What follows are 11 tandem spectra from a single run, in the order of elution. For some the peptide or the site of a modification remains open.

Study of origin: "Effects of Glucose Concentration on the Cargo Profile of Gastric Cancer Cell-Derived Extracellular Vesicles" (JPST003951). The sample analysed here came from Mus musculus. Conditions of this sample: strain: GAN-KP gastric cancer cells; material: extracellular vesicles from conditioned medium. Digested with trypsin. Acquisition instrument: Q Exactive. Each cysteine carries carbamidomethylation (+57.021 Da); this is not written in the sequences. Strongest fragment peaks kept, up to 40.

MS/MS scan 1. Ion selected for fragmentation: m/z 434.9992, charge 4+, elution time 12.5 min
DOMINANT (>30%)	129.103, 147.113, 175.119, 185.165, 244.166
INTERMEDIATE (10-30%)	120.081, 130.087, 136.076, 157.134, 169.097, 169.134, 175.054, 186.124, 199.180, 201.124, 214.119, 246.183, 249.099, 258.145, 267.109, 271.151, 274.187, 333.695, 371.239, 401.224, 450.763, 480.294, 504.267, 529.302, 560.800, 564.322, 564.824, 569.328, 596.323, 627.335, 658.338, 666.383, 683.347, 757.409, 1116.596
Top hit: LLKEHSELQNRLEK (very likely, 90%)
Precursor neutral mass: 1735.968 Da
Fragment matches:
147.113	y1
450.763	y7^2
1116.596	y9
627.335	y10^2
504.267	y12^3
129.103	y1-H2O
130.087	y1-NH3
258.145	y2-H2O
683.347	y11-NH3^2
169.134	b3-H2O^2
199.180	a2

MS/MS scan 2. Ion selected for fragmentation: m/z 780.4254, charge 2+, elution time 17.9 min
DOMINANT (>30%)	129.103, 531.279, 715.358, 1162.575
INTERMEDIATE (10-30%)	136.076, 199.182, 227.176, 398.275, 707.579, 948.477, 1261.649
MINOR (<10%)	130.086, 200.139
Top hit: VAKVDVTEQTGLSGR (toss-up, 60%); or something unlisted (toss-up, 40%)
Precursor neutral mass: 1558.836 Da
Fragment matches:
948.477	y9
1162.575	y11
1261.649	y12
398.275	b4

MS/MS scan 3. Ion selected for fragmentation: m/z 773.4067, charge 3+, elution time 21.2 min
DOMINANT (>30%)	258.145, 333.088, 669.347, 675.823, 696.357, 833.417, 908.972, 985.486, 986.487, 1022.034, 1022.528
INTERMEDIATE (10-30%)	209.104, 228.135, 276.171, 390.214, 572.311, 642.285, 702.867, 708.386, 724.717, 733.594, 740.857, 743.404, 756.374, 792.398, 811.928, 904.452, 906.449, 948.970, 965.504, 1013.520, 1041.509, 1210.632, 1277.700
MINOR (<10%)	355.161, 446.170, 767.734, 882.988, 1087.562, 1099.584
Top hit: FKNLASRPYSLHAHGLSYEK (very likely, 90%)
Precursor neutral mass: 2317.198 Da
Fragment matches:
696.357	y6
833.417	y7
904.452	y8
1041.509	y9
276.171	b2
390.214	b3
1277.700	b11
743.404	b13^2
811.928	b14^2
1022.034	b18^2
258.145	y2-H2O
1013.520	b18-NH3^2
767.734	prec-NH3^3
1022.528	b18^2 13C

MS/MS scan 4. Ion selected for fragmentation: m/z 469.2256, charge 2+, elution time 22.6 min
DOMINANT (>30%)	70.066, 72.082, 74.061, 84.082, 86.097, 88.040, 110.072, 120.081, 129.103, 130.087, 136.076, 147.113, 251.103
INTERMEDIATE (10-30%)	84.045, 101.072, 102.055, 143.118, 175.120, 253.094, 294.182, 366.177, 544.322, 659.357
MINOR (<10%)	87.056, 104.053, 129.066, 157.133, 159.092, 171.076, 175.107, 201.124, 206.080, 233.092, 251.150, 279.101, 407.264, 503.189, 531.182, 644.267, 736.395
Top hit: DYDHLFK (near certain, 99%)
Precursor neutral mass: 936.437 Da
Fragment matches:
147.113	y1
294.182	y2
407.264	y3
544.322	y4
659.357	y5
279.101	b2
531.182	b4
644.267	b5
129.103	y1-H2O
130.087	y1-NH3
88.040	a1
251.103	a2
503.189	a4
251.150	int. HL
253.094	int. DH
366.177	int. DHL
84.082	K-NH3 immonium
86.097	L/I immonium
110.072	H immonium
120.081	F immonium
136.076	Y immonium

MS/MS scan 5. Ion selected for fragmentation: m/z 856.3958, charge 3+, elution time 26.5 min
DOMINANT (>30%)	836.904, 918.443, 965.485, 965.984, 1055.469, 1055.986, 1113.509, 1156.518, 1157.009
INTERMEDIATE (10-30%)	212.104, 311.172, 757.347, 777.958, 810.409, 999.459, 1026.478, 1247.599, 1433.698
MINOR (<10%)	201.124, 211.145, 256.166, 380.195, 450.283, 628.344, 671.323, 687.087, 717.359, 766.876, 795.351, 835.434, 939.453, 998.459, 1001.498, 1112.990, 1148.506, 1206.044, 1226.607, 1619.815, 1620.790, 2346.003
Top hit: GVVSDNCYPFSGREQNEASPTPR (very likely, 90%)
Precursor neutral mass: 2566.166 Da
Fragment matches:
628.344	y6
671.323	y12^2
836.904	y15^2
918.443	y16^2
998.459	y17^2
1055.469	y18^2
1112.990	y19^2
1156.518	y20^2
1206.044	y21^2
256.166	b3
1148.506	b21^2

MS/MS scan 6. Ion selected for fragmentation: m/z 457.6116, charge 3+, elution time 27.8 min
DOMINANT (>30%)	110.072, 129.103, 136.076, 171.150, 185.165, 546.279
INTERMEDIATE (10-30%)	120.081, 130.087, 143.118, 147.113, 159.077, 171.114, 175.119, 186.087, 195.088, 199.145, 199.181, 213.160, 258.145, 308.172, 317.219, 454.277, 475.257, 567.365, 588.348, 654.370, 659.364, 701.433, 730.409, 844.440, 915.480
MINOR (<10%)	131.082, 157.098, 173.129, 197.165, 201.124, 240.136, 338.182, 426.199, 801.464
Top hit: KLGLGTAYIHGIK (very likely, 90%)
Precursor neutral mass: 1369.813 Da
Fragment matches:
147.113	y1
317.219	y3
454.277	y4
567.365	y5
801.464	y7
129.103	y1-H2O
130.087	y1-NH3
110.072	H immonium
136.076	Y immonium

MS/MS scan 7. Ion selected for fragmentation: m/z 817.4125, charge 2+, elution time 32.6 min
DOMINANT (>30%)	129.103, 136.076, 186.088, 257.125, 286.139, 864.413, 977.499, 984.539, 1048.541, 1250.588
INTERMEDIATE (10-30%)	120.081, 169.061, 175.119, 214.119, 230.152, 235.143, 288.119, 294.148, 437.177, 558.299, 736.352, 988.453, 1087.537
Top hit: GQATDIAIQAEEIM(+15.99)K (near certain, 99%)
Precursor neutral mass: 1632.810 Da
Fragment matches:
294.148	y2
736.352	y6
864.413	y7
977.499	y8
1048.541	y9
186.088	b2
257.125	b3
129.103	y1-H2O
230.152	y2-CH4SO
984.539	y9-CH4SO
169.061	b2-NH3
288.119	int. ATD

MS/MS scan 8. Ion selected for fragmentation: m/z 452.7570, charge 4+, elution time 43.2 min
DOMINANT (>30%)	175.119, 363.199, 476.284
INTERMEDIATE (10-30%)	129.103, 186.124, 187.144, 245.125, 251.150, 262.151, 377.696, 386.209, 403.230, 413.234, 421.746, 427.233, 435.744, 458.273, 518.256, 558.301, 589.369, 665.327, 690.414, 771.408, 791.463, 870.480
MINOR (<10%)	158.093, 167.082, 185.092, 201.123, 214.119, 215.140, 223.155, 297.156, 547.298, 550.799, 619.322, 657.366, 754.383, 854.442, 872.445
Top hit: RKGTDVNVFTTILTSR (near certain, 99%)
Precursor neutral mass: 1806.999 Da
Fragment matches:
175.119	y1
262.151	y2
363.199	y3
476.284	y4
589.369	y5
690.414	y6
791.463	y7
558.301	b5
657.366	b6
771.408	b7
386.209	b7^2
870.480	b8
435.744	b8^2
158.093	y1-NH3
245.125	y2-NH3
458.273	y4-H2O
754.383	b7-NH3
377.696	b7-NH3^2
427.233	b8-NH3^2
550.799	b10-H2O^2
186.124	int. KG
187.144	int. TI-CO
214.119	int. VN
215.140	int. TI

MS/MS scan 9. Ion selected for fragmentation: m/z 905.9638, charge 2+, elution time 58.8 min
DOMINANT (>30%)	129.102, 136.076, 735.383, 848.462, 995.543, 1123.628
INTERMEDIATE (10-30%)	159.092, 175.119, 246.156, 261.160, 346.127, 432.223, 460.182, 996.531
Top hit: WGTDEVKFLSILCSR (very likely, 90%)
Precursor neutral mass: 1809.913 Da
Fragment matches:
175.119	y1
735.383	y6
848.462	y7
995.543	y8
1123.628	y9
460.182	b4
261.160	int. FL
159.092	W immonium

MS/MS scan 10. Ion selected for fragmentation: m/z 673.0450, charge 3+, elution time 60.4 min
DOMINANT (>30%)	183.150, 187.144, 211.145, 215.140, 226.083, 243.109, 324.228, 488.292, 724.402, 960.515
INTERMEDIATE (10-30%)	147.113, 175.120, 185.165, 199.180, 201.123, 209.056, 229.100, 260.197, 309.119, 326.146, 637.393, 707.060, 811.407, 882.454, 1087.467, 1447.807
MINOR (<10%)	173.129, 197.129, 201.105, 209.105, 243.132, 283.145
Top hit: NQTLIPLLLEAHADPMIK (very likely, 90%)
Precursor neutral mass: 2016.113 Da
Fragment matches:
147.113	y1
260.197	y2
488.292	y4
811.407	y7
882.454	y8
1447.807	y13
724.402	y13^2
243.109	b2
226.083	b2-NH3
326.146	b3-H2O
183.150	int. IP-CO
187.144	int. TL-CO
197.129	int. TL-H2O
201.105	int. PM-CO
209.105	int. AH
211.145	int. IP
215.140	int. TL
229.100	int. PM
324.228	int. LIP
637.393	int. PLLLEA

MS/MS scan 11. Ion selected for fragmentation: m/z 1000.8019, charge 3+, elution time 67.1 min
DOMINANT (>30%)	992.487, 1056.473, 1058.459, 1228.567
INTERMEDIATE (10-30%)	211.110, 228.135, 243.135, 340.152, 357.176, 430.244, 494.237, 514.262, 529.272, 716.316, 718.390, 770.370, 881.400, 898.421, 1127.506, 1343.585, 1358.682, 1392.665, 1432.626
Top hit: QVEVDAQQCMLEILDTAGTEQFTAM(+15.99)R (very likely, 90%)
Precursor neutral mass: 2999.384 Da
Fragment matches:
494.237	y4
1056.473	y9
1127.506	y10
1228.567	y11
1343.585	y12
228.135	b2
357.176	b3
770.370	b7
898.421	b8
1058.459	b9
1392.665	y13-CH4SO
211.110	b2-NH3
340.152	b3-NH3
881.400	b8-NH3
243.135	int. LE